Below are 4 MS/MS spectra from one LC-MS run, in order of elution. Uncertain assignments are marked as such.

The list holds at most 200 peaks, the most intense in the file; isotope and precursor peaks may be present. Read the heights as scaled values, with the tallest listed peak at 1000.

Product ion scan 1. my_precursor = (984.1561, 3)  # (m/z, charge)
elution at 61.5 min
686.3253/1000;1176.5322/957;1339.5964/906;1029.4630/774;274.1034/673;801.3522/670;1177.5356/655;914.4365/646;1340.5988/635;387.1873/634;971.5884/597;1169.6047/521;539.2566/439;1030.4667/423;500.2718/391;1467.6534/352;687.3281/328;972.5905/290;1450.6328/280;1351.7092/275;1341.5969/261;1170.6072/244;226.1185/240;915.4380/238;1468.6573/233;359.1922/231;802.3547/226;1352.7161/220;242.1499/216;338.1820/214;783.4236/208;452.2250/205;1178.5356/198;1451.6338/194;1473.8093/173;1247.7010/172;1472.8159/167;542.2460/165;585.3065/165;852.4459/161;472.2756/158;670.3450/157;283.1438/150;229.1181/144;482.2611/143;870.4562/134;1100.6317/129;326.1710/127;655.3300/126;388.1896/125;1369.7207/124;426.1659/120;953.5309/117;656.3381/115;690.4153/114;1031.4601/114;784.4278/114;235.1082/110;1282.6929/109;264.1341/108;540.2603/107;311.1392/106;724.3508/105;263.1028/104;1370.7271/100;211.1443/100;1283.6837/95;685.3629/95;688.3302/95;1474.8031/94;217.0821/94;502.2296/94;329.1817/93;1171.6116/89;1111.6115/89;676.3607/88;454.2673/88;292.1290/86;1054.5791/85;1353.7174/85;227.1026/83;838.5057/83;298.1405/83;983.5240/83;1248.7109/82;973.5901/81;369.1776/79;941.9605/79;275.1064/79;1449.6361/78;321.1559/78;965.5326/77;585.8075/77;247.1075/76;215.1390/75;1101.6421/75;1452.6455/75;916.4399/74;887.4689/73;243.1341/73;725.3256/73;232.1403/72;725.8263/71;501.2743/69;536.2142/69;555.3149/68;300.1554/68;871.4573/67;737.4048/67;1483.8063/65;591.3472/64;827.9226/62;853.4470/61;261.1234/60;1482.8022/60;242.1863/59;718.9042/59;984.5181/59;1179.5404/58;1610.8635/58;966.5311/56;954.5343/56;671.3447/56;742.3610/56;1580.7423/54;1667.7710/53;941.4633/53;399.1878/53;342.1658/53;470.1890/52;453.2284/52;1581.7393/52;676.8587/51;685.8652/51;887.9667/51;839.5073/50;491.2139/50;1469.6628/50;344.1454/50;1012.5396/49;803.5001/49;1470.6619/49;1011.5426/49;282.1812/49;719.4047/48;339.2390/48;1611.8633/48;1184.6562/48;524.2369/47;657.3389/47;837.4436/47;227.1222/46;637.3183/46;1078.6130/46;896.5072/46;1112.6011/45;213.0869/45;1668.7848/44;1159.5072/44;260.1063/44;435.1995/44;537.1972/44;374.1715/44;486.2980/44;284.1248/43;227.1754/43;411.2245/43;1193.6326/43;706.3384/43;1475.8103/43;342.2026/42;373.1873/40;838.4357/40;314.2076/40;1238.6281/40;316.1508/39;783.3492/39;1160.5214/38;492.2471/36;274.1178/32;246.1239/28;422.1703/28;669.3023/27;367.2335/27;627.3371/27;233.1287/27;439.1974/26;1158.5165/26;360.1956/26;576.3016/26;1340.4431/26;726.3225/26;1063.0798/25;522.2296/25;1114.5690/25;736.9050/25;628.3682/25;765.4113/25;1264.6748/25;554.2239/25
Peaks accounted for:
- 338.1820: y2
- 452.2250: y3
- 539.2566: y4
- 686.3253: y5
- 801.3522: y6
- 914.4365: y7
- 1029.4630: y8
- 1176.5322: y9
- 1339.5964: y10
- 1467.6534: y11
- 1580.7423: y12
- 1667.7710: y13
- 274.1034: b3
- 387.1873: b4
- 500.2718: b5
- 628.3682: b6
- 838.5057: b8
- 953.5309: b9
- 1054.5791: b10
- 1169.6047: b11
- 585.3065: b11^2
- 1282.6929: b12
- 1369.7207: b13
- 685.3629: b13^2
- 1482.8022: b14
- 1610.8635: b15
- 887.4689: b16^2
- 321.1559: y2-NH3
- 435.1995: y3-NH3
- 522.2296: y4-NH3
- 261.1234: y4-H2O^2
- 669.3023: y5-NH3
- 783.3492: y6-H2O
- 1158.5165: y9-H2O
- 1159.5072: y9-NH3
- 1449.6361: y11-H2O
- 1450.6328: y11-NH3
- 725.3256: y11-H2O^2
- 369.1776: b4-H2O
- 482.2611: b5-H2O
- 576.3016: b11-H2O^2
- 1264.6748: b12-H2O
- 1351.7092: b13-H2O
- 676.3607: b13-H2O^2
- 359.1922: a4
- 472.2756: a5
- 211.1443: internal-PI
- 217.0821: internal-DT
- 227.1754: internal-LI
- 229.1181: internal-DL
- 235.1082: internal-FS
- 242.1499: internal-LQ
- 242.1863: internal-IK
- 263.1028: internal-FD
- 264.1341: internal-QY-CO
- 283.1438: internal-YF-CO
- 292.1290: internal-QY
- 298.1405: internal-DLS-H2O
- 300.1554: internal-ADL
- 311.1392: internal-YF
- 314.2076: internal-LSL
- 316.1508: internal-DLS
- 326.1710: internal-PID
- 329.1817: internal-SLQ
- 339.2390: internal-IKP
- 342.2026: internal-DLI
- 344.1454: internal-DLD
- 426.1659: internal-YFD
- 439.1974: internal-QYF
- 454.2673: internal-KPID
- 491.2139: internal-FDLD
- 492.2471: internal-SLQY
- 542.2460: internal-PIDTD
- 554.2239: internal-QYFD
- 655.3300: internal-PIDTDL
- 275.1064: b3 isotope
- 360.1956: a4 isotope
- 388.1896: b4 isotope
- 453.2284: y3 isotope
- 501.2743: b5 isotope
- 540.2603: y4 isotope
- 585.8075: b11^2 isotope
- 656.3381: internal-PIDTDL isotope
- 657.3389: internal-PIDTDL 2nd isotope
- 676.8587: b13-H2O^2 isotope
- 685.8652: b13^2 isotope
- 687.3281: y5 isotope
- 688.3302: y5 2nd isotope
- 725.8263: y11-H2O^2 isotope
- 726.3225: y11-H2O^2 2nd isotope
- 802.3547: y6 isotope
- 839.5073: b8 isotope
- 887.9667: b16^2 isotope
- 915.4380: y7 isotope
- 916.4399: y7 2nd isotope
- 954.5343: b9 isotope
- 1030.4667: y8 isotope
- 1170.6072: b11 isotope
- 1171.6116: b11 2nd isotope
- 1177.5356: y9 isotope
- 1178.5356: y9 2nd isotope
- 1179.5404: y9 3rd isotope
- 1340.5988: y10 isotope
- 1341.5969: y10 2nd isotope
- 1352.7161: b13-H2O isotope
- 1353.7174: b13-H2O 2nd isotope
- 1370.7271: b13 isotope
- 1451.6338: y11-NH3 isotope
- 1452.6455: y11-NH3 2nd isotope
- 1468.6573: y11 isotope
- 1469.6628: y11 2nd isotope
- 1470.6619: y11 3rd isotope
- 1483.8063: b14 isotope
- 1581.7393: y12 isotope
- 1611.8633: b15 isotope
- 1668.7848: y13 isotope
Match: SADLIKPIDTDLSLQYFDLDFSNYR as its M+1 isotope
Match confidence: 0.99
Monoisotopic mass: 2948.4444 Da; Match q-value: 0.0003; Taxon: Aliivibrio salmonicida

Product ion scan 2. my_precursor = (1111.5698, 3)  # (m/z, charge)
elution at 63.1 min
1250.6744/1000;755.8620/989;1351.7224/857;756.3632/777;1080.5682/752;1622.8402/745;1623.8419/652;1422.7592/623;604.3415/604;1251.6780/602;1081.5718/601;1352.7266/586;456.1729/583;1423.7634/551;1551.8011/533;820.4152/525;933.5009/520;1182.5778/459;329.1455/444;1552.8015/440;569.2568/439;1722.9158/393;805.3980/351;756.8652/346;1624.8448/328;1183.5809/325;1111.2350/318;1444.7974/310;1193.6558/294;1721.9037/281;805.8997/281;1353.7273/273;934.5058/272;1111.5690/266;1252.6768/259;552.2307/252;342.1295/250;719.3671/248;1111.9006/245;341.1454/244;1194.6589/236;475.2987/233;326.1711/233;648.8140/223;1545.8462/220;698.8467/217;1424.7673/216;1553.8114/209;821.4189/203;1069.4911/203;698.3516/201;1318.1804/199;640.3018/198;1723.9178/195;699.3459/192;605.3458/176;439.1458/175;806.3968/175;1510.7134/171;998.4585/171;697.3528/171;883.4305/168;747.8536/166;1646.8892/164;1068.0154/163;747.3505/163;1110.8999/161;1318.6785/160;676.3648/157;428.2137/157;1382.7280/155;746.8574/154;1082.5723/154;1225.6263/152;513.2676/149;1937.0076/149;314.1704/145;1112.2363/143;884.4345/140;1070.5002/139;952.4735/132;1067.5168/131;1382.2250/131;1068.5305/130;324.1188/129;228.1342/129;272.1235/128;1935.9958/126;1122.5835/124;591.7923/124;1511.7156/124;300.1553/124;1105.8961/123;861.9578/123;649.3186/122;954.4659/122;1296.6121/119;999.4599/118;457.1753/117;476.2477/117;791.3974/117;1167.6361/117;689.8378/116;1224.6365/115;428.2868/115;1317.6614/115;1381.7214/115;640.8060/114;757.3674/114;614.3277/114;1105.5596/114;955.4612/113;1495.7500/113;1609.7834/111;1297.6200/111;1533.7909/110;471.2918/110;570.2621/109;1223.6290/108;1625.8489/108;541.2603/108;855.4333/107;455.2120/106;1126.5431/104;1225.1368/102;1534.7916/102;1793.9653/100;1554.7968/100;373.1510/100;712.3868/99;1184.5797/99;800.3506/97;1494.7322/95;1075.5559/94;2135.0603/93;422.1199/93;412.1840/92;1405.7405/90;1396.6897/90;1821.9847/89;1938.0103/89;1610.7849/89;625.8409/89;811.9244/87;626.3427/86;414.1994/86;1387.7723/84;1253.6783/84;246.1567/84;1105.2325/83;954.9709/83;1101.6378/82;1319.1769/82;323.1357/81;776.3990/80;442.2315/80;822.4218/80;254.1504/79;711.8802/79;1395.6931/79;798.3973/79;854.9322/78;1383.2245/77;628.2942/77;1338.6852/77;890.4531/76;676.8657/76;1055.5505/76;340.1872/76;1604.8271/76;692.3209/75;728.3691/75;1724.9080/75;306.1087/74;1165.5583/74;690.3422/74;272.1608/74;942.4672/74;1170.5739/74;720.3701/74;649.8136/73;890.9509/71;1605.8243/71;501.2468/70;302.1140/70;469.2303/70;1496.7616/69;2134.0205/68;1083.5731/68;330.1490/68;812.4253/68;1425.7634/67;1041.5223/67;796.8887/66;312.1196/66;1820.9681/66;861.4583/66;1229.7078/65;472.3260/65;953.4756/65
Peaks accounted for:
- 475.2987: y4
- 604.3415: y5
- 719.3671: y6
- 820.4152: y7
- 933.5009: y8
- 1080.5682: y9
- 1193.6558: y10
- 1250.6744: y11
- 625.8409: y11^2
- 1351.7224: y12
- 676.3648: y12^2
- 1422.7592: y13
- 711.8802: y13^2
- 1551.8011: y14
- 776.3990: y14^2
- 1622.8402: y15
- 811.9244: y15^2
- 1721.9037: y16
- 861.4583: y16^2
- 1820.9681: y17
- 1935.9958: y18
- 1224.6365: y23^2
- 1381.7214: y25^2
- 341.1454: b3
- 456.1729: b4
- 569.2568: b5
- 697.3528: b6
- 883.4305: b7
- 998.4585: b8
- 1069.4911: b9
- 1182.5778: b10
- 591.7923: b10^2
- 1296.6121: b11
- 648.8140: b11^2
- 1395.6931: b12
- 698.3516: b12^2
- 1510.7134: b13
- 755.8620: b13^2
- 1609.7834: b14
- 805.3980: b14^2
- 854.9322: b15^2
- 890.4531: b16^2
- 1405.7405: y13-NH3
- 1533.7909: y14-H2O
- 1604.8271: y15-H2O
- 323.1357: b3-H2O
- 324.1188: b3-NH3
- 439.1458: b4-NH3
- 552.2307: b5-NH3
- 1165.5583: b10-NH3
- 640.3018: b11-NH3^2
- 689.8378: b12-NH3^2
- 746.8574: b13-H2O^2
- 747.3505: b13-NH3^2
- 796.8887: b14-NH3^2
- 541.2603: a5
- 855.4333: a7
- 1105.2325: prec-NH3^3
- 1110.8999: prec^3
- 228.1342: internal-IN
- 254.1504: internal-TGL-H2O
- 272.1235: internal-AEA
- 272.1608: internal-TGL
- 300.1553: internal-DAI
- 302.1140: internal-WD
- 314.1704: internal-VDV
- 329.1455: internal-NVD
- 342.1295: internal-PED
- 373.1510: internal-WDA
- 414.1994: internal-DAIN
- 428.2137: internal-NVDV
- 442.2315: internal-INVD
- 455.2120: internal-PEDL
- 501.2468: internal-KWDA
- 330.1490: internal-NVD isotope
- 457.1753: b4 isotope
- 570.2621: b5 isotope
- 605.3458: y5 isotope
- 626.3427: y11^2 isotope
- 640.8060: b11-NH3^2 isotope
- 649.3186: b11^2 isotope
- 676.8657: y12^2 isotope
- 690.3422: b12-NH3^2 isotope
- 698.8467: b12^2 isotope
- 699.3459: b12^2 2nd isotope
- 712.3868: y13^2 isotope
- 720.3701: y6 isotope
- 747.8536: b13-NH3^2 isotope
- 756.3632: b13^2 isotope
- 756.8652: b13^2 2nd isotope
- 757.3674: b13^2 3rd isotope
- 805.8997: b14^2 isotope
- 806.3968: b14^2 2nd isotope
- 812.4253: y15^2 isotope
- 821.4189: y7 isotope
- 822.4218: y7 2nd isotope
- 861.9578: y16^2 isotope
- 884.4345: b7 isotope
- 890.9509: b16^2 isotope
- 934.5058: y8 isotope
- 999.4599: b8 isotope
- 1070.5002: b9 isotope
- 1081.5718: y9 isotope
- 1082.5723: y9 2nd isotope
- 1083.5731: y9 3rd isotope
- 1105.5596: prec-NH3^3 isotope
- 1105.8961: prec-NH3^3 2nd isotope
- 1111.2350: prec^3 isotope
- 1111.5690: prec^3 2nd isotope
- 1111.9006: prec^3 3rd isotope
- 1183.5809: b10 isotope
- 1184.5797: b10 2nd isotope
- 1194.6589: y10 isotope
- 1225.1368: y23^2 isotope
- 1251.6780: y11 isotope
- 1252.6768: y11 2nd isotope
- 1253.6783: y11 3rd isotope
- 1297.6200: b11 isotope
- 1352.7266: y12 isotope
- 1353.7273: y12 2nd isotope
- 1382.2250: y25^2 isotope
- 1382.7280: y25^2 2nd isotope
- 1383.2245: y25^2 3rd isotope
- 1396.6897: b12 isotope
- 1423.7634: y13 isotope
- 1424.7673: y13 2nd isotope
- 1425.7634: y13 3rd isotope
- 1511.7156: b13 isotope
- 1534.7916: y14-H2O isotope
- 1552.8015: y14 isotope
- 1553.8114: y14 2nd isotope
- 1605.8243: y15-H2O isotope
- 1610.7849: b14 isotope
- 1623.8419: y15 isotope
- 1624.8448: y15 2nd isotope
- 1625.8489: y15 3rd isotope
- 1722.9158: y16 isotope
- 1723.9178: y16 2nd isotope
- 1724.9080: y16 3rd isotope
- 1821.9847: y17 isotope
- 1937.0076: y18 isotope
- 1938.0103: y18 2nd isotope
Match: NPEDLKWDAINVDVVAEATGLFLTDETARK as its M+2 isotope
Match confidence: 0.99
Monoisotopic mass: 3329.6780 Da; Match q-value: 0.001; Taxon: Aliivibrio salmonicida

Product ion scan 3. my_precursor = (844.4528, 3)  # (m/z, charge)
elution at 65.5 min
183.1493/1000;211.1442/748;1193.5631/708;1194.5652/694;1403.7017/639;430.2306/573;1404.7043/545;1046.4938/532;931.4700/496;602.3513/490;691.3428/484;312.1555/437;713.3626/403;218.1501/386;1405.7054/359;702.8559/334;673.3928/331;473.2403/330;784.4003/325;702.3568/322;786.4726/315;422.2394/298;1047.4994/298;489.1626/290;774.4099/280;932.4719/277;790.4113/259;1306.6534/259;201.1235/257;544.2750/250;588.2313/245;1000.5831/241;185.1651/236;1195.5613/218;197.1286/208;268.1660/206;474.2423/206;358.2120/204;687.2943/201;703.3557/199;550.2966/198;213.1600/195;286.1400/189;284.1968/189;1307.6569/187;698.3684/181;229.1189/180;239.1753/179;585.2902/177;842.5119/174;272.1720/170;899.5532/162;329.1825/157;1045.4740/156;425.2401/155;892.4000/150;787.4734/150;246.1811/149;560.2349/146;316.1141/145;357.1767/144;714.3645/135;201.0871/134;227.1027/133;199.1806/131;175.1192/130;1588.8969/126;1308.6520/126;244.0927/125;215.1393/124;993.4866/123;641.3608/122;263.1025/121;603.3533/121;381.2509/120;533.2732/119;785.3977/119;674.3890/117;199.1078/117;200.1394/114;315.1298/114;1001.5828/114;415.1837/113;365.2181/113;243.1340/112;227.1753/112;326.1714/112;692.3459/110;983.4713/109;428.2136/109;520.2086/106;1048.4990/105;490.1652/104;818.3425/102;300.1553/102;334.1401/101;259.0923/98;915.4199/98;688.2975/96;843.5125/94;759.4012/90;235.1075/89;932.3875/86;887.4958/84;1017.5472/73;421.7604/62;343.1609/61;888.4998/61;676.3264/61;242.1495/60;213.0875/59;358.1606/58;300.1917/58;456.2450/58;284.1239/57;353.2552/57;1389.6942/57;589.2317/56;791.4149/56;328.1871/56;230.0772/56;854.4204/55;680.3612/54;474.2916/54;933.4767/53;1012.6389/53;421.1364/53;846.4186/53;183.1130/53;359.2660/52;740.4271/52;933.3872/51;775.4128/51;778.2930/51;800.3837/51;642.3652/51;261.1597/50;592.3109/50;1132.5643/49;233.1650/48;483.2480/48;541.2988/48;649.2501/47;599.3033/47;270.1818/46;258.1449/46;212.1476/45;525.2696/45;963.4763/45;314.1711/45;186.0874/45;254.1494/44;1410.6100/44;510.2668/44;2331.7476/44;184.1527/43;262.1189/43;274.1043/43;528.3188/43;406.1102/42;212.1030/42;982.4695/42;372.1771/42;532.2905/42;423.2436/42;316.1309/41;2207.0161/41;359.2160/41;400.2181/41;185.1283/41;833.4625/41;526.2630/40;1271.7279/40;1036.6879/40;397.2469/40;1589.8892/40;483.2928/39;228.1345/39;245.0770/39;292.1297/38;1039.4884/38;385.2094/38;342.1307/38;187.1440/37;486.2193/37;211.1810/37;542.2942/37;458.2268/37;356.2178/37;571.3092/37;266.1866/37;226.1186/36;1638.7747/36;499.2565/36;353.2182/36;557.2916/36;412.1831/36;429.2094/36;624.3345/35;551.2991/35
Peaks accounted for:
- 246.1811: y2
- 359.2660: y3
- 474.2916: y4
- 602.3513: y6
- 673.3928: y7
- 786.4726: y8
- 899.5532: y9
- 1012.6389: y10
- 213.1600: b2
- 300.1917: b3
- 542.2942: b6
- 641.3608: b7
- 740.4271: b8
- 353.2182: b4-H2O
- 525.2696: b6-NH3
- 624.3345: b7-NH3
- 185.1651: a2
- 603.3533: y6 isotope
- 642.3652: b7 isotope
- 787.4734: y8 isotope
Match: VISAGNVVTGDM[Oxidation]VEELILAGADIVK as its M+2 isotope
Match confidence: 0.80
Also possible: VISAGN[Deamidated]VVTGDM[Oxidation]VEELILAGADIVK as its M+1 isotope (prob. 0.05)
The 1 Da shift has two readings: isotope or deamidation.
Taxon: Aliivibrio salmonicida

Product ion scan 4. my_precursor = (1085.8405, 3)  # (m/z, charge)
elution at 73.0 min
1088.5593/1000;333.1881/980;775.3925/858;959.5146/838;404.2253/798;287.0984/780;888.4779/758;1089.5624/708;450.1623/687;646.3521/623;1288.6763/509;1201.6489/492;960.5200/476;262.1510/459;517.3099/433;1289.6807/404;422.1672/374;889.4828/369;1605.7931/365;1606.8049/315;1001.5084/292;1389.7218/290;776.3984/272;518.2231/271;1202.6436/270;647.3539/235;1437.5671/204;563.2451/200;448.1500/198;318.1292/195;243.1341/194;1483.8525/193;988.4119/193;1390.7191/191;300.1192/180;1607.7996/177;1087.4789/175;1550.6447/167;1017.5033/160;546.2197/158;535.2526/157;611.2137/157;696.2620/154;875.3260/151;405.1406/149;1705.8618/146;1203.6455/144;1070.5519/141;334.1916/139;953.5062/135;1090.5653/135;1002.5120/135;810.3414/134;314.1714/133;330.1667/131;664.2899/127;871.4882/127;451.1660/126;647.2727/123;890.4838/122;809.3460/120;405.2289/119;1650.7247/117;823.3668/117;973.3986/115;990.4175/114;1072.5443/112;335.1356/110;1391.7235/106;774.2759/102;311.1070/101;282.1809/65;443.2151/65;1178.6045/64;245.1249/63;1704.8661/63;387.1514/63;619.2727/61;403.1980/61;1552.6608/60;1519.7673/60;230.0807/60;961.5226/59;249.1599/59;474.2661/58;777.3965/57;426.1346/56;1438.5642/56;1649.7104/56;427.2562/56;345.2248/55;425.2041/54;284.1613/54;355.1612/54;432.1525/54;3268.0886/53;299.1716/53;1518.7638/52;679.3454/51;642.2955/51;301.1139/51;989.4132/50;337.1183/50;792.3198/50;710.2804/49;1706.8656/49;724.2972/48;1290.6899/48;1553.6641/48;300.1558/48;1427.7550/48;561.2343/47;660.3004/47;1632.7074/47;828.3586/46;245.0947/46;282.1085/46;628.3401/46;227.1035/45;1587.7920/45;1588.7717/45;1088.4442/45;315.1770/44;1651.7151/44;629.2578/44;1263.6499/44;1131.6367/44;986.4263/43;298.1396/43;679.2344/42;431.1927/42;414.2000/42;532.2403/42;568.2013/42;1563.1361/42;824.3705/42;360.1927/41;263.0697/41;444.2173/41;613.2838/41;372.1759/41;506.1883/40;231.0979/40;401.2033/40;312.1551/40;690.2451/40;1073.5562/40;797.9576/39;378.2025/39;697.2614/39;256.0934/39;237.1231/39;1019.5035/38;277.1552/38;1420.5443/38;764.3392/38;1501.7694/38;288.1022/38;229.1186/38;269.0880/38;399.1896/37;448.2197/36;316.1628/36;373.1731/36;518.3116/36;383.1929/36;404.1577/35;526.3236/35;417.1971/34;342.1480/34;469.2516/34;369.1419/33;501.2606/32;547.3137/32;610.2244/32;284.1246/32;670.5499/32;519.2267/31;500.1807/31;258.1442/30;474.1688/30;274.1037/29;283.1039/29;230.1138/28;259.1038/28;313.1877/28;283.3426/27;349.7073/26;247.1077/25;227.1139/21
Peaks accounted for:
- 262.1510: y2
- 333.1881: y3
- 404.2253: y4
- 517.3099: y5
- 646.3521: y6
- 775.3925: y7
- 888.4779: y8
- 959.5146: y9
- 1088.5593: y10
- 1201.6489: y11
- 1288.6763: y12
- 1389.7218: y13
- 1518.7638: y14
- 1605.7931: y15
- 1704.8661: y16
- 287.0984: b3
- 450.1623: b4
- 563.2451: b5
- 664.2899: b6
- 990.4175: b8
- 1437.5671: b12
- 1550.6447: b13
- 1649.7104: b14
- 245.1249: y2-NH3
- 315.1770: y3-H2O
- 316.1628: y3-NH3
- 628.3401: y6-H2O
- 1070.5519: y10-H2O
- 1587.7920: y15-H2O
- 1588.7717: y15-NH3
- 269.0880: b3-H2O
- 432.1525: b4-H2O
- 546.2197: b5-NH3
- 647.2727: b6-NH3
- 809.3460: b7-H2O
- 973.3986: b8-NH3
- 1420.5443: b12-NH3
- 259.1038: a3
- 422.1672: a4
- 535.2526: a5
- 230.1138: internal-AAS
- 231.0979: internal-ET
- 243.1341: internal-IE
- 249.1599: internal-YI-CO
- 263.0697: internal-M[Oxidation]D
- 277.1552: internal-YI
- 299.1716: internal-GQI
- 300.1192: internal-SET-H2O
- 301.1139: internal-DGQ
- 311.1070: internal-YM[Oxidation]
- 312.1551: internal-SIE-H2O
- 314.1714: internal-IEA
- 318.1292: internal-SET
- 330.1667: internal-SIE
- 335.1356: internal-GNY
- 360.1927: internal-YIT-H2O
- 372.1759: internal-LEE
- 378.2025: internal-YIT
- 401.2033: internal-SIEA
- 414.2000: internal-DGQI
- 417.1971: internal-VSET
- 426.1346: internal-YM[Oxidation]D
- 427.2562: internal-IEAL
- 443.2151: internal-EALE
- 448.1500: internal-M[Oxidation]DGQ
- 448.2197: internal-GNYI
- 474.1688: internal-YYM[Oxidation]
- 288.1022: b3 isotope
- 334.1916: y3 isotope
- 405.2289: y4 isotope
- 444.2173: internal-EALE isotope
- 451.1660: b4 isotope
- 518.3116: y5 isotope
- 647.3539: y6 isotope
- 776.3984: y7 isotope
- 777.3965: y7 2nd isotope
- 889.4828: y8 isotope
- 890.4838: y8 2nd isotope
- 960.5200: y9 isotope
- 961.5226: y9 2nd isotope
- 1089.5624: y10 isotope
- 1090.5653: y10 2nd isotope
- 1202.6436: y11 isotope
- 1203.6455: y11 2nd isotope
- 1289.6807: y12 isotope
- 1290.6899: y12 2nd isotope
- 1390.7191: y13 isotope
- 1391.7235: y13 2nd isotope
- 1438.5642: b12 isotope
- 1519.7673: y14 isotope
- 1606.8049: y15 isotope
- 1607.7996: y15 2nd isotope
- 1650.7247: b14 isotope
- 1651.7151: b14 2nd isotope
- 1705.8618: y16 isotope
- 1706.8656: y16 2nd isotope
Match: DGNYITYYM[Oxidation]DGQIVSETSIEALEELAASR as its M+1 isotope
Match confidence: 0.99
Monoisotopic mass: 3253.4973 Da; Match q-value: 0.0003; Taxon: Aliivibrio salmonicida

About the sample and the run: The specimen is from Aliivibrio salmonicida LFI1238. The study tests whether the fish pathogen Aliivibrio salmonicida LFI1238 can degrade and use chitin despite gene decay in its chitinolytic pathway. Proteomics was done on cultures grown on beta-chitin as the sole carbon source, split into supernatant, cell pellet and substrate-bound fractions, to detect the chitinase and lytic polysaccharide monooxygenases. Experimental condition: strain: LFI1238; medium: minimal medium with 1% beta-chitin as sole carbon source; time: mid-exponential phase. The sample was digested using trypsin. The peptide ions were fragmented by HCD; the mass spectrometer was Q Exactive.